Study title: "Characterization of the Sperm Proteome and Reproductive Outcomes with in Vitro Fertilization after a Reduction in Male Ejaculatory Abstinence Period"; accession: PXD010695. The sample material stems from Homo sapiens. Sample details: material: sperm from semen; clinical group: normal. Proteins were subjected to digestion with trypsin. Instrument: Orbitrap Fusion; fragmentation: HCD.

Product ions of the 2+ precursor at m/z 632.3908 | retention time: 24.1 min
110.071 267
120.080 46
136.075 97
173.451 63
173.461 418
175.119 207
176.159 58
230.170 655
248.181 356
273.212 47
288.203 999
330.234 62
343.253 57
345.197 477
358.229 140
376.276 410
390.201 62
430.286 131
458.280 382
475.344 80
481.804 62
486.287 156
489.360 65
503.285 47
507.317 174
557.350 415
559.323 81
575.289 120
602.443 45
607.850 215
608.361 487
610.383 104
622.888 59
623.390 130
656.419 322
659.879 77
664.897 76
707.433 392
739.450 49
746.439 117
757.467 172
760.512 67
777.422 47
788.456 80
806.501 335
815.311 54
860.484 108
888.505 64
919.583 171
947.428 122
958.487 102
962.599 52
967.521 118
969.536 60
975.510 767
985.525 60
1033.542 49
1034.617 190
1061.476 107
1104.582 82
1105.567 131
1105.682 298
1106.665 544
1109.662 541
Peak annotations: 376.276 [y1+], 507.317 [y2+], 608.361 [y3+], 707.433 [y4+], 806.501 [y5+], 919.583 [y6+], 345.197 [b1+], 458.280 [b2+], 557.350 [b3+], 656.419 [b4+], 757.467 [b5+], 888.505 [b6+], 739.450 [b5-H2O+], 430.286 [a2+], 623.390 [parent-H2O++], 230.170 [tag ion]
Call: (tmt)-DIVVTMK(tmt)
Probability correct: 0.99
Alternatives: nothing close
Molecular formula: C51[13C]8H104N10[15N]2O15S
Monoisotopic mass: 1262.7674 Da
Precursor error: -0.3 ppm
Intensity explained: 38%
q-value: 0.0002
Organism: Homo sapiens
Order not shown by the fragments: none